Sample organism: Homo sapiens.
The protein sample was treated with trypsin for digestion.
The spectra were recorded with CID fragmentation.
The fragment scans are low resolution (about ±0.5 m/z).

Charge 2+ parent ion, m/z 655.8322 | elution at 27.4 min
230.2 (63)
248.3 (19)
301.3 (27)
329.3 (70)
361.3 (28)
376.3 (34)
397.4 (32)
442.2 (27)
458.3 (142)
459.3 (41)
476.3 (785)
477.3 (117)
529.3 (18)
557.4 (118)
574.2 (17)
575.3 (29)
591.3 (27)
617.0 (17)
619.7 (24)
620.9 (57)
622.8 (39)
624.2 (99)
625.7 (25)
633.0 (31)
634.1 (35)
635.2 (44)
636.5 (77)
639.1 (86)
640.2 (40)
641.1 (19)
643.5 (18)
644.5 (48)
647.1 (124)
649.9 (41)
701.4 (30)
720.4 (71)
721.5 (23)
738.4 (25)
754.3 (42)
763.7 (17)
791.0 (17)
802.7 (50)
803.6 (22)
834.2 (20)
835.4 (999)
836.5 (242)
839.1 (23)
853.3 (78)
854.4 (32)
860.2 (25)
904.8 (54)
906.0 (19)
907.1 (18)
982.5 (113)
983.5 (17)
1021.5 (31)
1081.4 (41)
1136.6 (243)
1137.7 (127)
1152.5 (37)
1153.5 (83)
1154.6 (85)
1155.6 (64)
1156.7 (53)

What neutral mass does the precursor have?
The m/z less the proton mass (1.00728), all multiplied by 2, is 1309.650 Da.

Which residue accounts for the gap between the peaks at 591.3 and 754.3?
A residue mass of 163.1, that of tyrosine (Y), matches the observed gap of 163.0.

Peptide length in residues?
Residue count: 8.

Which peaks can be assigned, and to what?
y3+ +WDR (476.3), y4+ +D (591.3), y5+ +Y (754.3), y7+ +EV (982.5), b1+ +(tmt)-V (329.3), b2+ +E (458.3), b3+ +V (557.4), b4+ +Y (720.4), b5+ +D (835.4), b6+ +W (1021.5), b7+ +D (1136.6), a1+ (301.3), parent-H2O++ (647.1), y3+ 13C (477.3), b4+ 13C (721.5), b5+ 13C (836.5), y7+ 13C (983.5), b7+ 13C (1137.7)

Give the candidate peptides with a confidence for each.
(tmt)-VEVYDWDR, 99%